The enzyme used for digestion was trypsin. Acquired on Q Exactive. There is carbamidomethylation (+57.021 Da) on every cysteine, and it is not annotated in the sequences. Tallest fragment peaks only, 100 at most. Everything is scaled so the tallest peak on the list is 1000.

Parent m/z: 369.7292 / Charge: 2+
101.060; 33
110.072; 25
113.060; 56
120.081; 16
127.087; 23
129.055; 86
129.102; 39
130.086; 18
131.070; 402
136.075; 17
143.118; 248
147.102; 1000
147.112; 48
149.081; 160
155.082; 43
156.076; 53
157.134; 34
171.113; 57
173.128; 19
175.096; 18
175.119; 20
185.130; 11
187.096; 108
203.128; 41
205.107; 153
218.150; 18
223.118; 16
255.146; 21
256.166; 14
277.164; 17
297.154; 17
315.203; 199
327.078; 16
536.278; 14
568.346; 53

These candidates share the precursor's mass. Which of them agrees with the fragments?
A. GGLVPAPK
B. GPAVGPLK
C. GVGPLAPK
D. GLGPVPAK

Candidate D.

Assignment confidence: confident, 99%
Interpreted peaks:
147.11 → y1
218.15 → y2
315.20 → y3
256.17 → y5++
568.35 → y6
171.11 → b2
129.10 → y1-H2O
130.09 → y1-NH3
143.12 → a2